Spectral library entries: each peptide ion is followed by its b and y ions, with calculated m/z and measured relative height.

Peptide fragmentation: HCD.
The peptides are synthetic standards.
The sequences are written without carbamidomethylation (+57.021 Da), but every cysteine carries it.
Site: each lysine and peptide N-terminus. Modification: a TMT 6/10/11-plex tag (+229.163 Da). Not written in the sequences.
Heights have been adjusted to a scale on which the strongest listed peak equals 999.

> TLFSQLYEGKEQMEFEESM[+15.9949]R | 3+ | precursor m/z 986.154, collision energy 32
175.119|666 <y1>
331.218|999 <b1>
409.186|333 <y3>
444.302|999 <b2>
538.229|333 <y4>
591.370|999 <b3>
678.402|333 <b4>
806.461|666 <b5>
813.469|666 <b10^2>
873.405|666 <y12^2>
877.990|999 <b11^2>
919.545|333 <b6>
942.019|666 <b12^2>
1019.458|333 <y14^2>
1072.061|666 <b14^2>
1082.608|333 <b7>
1210.116|666 <b16^2>
1211.651|666 <b8>

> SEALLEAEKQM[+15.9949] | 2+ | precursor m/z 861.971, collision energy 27
317.202|91 <b1>
446.245|272 <b2>
517.282|272 <b3>
630.366|363 <b4>
651.370|272 <y3>
715.419|545 <b9^2>
743.450|272 <b5>
779.448|999 <b10^2>
780.412|91 <y4>
851.449|272 <y5>
872.493|454 <b6>
943.530|91 <b7>
980.492|272 <y6>
1072.572|182 <b8>
1093.576|182 <y7>
1277.697|91 <y9>

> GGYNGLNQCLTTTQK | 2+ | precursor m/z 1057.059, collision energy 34
287.192|180 <b1>
344.213|160 <b2>
376.276|999 <y1>
504.334|470 <y2>
507.276|330 <b3>
605.382|639 <y3>
621.319|539 <b4>
678.341|410 <b5>
706.430|629 <y4>
791.425|559 <b6>
807.477|749 <y5>
905.468|480 <b7>
920.561|290 <y6>
1033.526|370 <b8>
1080.592|390 <y7>
1193.557|290 <b9>
1208.651|270 <y8>
1306.641|340 <b10>
1322.694|380 <y9>
1407.689|210 <b11>
1435.778|70 <y10>
1492.799|160 <y11>
1508.736|110 <b12>
1606.842|70 <y12>

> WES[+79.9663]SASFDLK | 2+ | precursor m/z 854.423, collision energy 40
376.276|659 <y1>
416.250|400 <b1>
489.360|999 <y2>
545.292|360 <b2>
604.387|140 <y3>
751.455|80 <y4>
838.487|140 <y5>
909.524|80 <y6>
996.556|90 <y7>

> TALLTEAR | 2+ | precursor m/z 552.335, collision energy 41
175.119|649 <y1>
246.156|999 <y2>
331.218|220 <b1>
375.199|40 <y3>
402.255|450 <b2>
476.246|60 <y4>
515.339|749 <b3>
589.330|80 <y5>
628.423|440 <b4>
702.414|80 <y6>
729.471|220 <b5>
773.452|150 <y7>
858.513|170 <b6>